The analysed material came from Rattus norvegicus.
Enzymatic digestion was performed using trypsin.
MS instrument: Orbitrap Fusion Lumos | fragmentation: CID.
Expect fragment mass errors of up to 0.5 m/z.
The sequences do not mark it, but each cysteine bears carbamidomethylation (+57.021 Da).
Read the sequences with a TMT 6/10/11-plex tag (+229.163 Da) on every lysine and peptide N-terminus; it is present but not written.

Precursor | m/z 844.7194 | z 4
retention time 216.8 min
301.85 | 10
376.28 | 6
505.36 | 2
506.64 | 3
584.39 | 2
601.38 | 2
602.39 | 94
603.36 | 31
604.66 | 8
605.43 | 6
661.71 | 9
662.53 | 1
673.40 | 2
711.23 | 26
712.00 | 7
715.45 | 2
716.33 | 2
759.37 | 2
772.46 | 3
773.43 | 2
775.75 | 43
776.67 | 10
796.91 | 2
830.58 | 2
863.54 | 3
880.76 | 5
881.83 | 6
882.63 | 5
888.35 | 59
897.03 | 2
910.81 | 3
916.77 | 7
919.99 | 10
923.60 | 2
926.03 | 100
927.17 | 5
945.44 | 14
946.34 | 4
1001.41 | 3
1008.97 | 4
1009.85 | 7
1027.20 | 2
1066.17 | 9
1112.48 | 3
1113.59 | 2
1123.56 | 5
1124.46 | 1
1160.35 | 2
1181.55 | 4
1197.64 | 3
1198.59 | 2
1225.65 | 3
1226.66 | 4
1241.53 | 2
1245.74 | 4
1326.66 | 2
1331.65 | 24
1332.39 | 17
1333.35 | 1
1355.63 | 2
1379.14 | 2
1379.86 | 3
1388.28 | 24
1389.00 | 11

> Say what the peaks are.
301.85: y3^2, 376.28: y1, 505.36: y2, 602.39: y3, 603.36: y3 M+1, 661.71: b10^2, 711.23: b11^2, 759.37: b5, 772.46: y5, 775.75: b12^2, 880.76: b14^2, 945.44: b15^2, 1331.65: b22^2

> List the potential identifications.
LLTTTPRPVIVEPLEQLDDEDGLPEK
Confidence: 99%

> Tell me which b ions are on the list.
b5, b10, b11, b12, b14, b15 and b22.